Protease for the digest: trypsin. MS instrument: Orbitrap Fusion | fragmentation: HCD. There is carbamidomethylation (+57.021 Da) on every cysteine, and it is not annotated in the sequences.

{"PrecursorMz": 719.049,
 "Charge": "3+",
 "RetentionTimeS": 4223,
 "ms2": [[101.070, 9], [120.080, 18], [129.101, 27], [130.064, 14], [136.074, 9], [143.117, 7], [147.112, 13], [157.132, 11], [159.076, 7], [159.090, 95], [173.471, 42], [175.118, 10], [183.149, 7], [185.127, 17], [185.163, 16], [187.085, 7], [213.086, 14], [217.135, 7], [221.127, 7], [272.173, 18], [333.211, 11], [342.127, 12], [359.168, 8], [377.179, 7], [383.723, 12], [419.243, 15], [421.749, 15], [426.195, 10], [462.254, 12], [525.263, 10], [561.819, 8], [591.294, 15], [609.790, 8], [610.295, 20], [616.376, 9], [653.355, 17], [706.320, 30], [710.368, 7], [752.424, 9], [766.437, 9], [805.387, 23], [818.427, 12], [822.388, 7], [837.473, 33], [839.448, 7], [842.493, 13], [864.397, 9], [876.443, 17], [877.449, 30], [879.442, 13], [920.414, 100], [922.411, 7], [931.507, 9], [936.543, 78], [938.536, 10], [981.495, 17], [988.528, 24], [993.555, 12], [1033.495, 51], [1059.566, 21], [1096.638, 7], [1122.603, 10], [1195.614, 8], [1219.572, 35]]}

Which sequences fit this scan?
LAVKPQEAVWLDVDEESVK
How sure: 99%

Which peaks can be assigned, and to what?
147.112	y1
333.211	y3
462.254	y4
591.294	y5
706.320	y6
805.387	y7
920.414	y8
1033.495	y9
1219.572	y10
610.295	y10 2+
185.127	b2
766.437	b7
383.723	b7 2+
837.473	b8
419.243	b8 2+
936.543	b9
561.819	b10 2+
129.101	y1-H2O
157.132	a2
426.195	internal PQEA
525.263	internal PQEAV
101.070	Imm-Q
159.090	Imm-W

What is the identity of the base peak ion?
For m/z 920.414, the assignment is y8: the last 8 residues (DVDEESVK), charge 1+.

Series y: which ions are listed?
y1, y3, y4, y5, y6, y7, y8, y9 and y10.